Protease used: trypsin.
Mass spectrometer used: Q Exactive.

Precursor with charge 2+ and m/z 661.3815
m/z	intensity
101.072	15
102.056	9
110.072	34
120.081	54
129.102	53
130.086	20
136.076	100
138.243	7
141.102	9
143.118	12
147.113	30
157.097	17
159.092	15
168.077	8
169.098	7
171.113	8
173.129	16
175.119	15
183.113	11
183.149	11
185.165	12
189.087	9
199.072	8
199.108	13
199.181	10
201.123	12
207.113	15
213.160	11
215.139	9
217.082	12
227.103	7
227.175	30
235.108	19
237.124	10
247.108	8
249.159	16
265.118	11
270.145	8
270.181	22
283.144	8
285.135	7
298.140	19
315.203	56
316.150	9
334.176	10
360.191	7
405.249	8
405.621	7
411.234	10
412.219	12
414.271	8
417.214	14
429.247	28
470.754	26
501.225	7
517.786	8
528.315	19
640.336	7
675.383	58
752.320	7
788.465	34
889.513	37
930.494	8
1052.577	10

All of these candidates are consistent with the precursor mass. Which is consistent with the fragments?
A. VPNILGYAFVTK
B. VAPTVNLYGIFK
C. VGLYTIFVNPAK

Candidate C, VGLYTIFVNPAK. Matched b and y ions stand at 1 for A, 2 for B and 10 for C.

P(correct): 0.99
Annotated peaks:
147.11: y_1
315.20: y_3
429.25: y_4
528.32: y_5
675.38: y_6
788.47: y_7
889.51: y_8
1052.58: y_9
157.10: b_2
270.18: b_3
130.09: y_1-17
201.12: y_2-17
411.23: y_4-18
412.22: y_4-17
517.79: y_9-18^2
129.10: a_2
141.10: internal PA-28
143.12: internal GL-28
169.10: internal PA
171.11: internal GL
215.14: internal TI
237.12: internal YT-28
247.11: internal YT-18
265.12: internal YT
334.18: internal GLY
120.08: Imm-F
136.08: Imm-Y